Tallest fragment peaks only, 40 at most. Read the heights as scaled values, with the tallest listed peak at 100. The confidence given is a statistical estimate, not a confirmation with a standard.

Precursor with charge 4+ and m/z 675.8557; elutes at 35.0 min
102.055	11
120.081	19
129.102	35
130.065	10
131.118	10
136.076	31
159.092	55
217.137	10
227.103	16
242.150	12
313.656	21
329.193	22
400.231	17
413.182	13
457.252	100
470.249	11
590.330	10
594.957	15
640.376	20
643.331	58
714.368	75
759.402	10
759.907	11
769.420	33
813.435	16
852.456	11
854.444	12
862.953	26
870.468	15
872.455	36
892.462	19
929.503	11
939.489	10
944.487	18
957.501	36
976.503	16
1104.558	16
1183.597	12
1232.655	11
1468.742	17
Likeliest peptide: ATRPTLETSPEWVKQYVAWGAGPR
P(correct): 99%
Not ruled out: none found
PTMs: none
Calculated mass: 2699.3820 Da
Share of listed intensity explained: 85%
Cleavages seen: 14 of 23
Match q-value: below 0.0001
Organism: Akkermansia muciniphila
Measured neutral mass: 2699.394 Da
Peak assignments: 102.06 = imm. E; 136.08 = imm. Y; 159.09 = imm. W; 227.10 = int PE; 313.66 = y6-17^2+; 329.19 = b3; 400.23 = y4; 413.18 = int PEW; 457.25 = y5; 470.25 = b9-18^2+; 640.38 = b6; 643.33 = y6; 714.37 = y7; 759.40 = y13^2+; 759.91 = y13^2+ M+1; 769.42 = b7; 813.44 = y8; 852.46 = b8-18; 854.44 = b15-17^2+; 862.95 = b15^2+; 870.47 = b8; 872.46 = y15^2+; 929.50 = a9; 939.49 = b9-18; 944.49 = b16^2+; 957.50 = b9; 976.50 = y9; 1104.56 = y10; 1183.60 = b11; 1232.66 = y11; 1468.74 = b13

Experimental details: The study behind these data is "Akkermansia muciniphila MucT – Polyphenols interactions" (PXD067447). Species sampled: Akkermansia muciniphila ATCC BAA-835. Sample details: strain: MucT (ATCC BAA-835); material: cells; medium: basal medium; treatment: vehicle control; time: 12 h. The enzyme used for digestion was trypsin. Spectra were recorded on Orbitrap Exploris 480 using HCD fragmentation.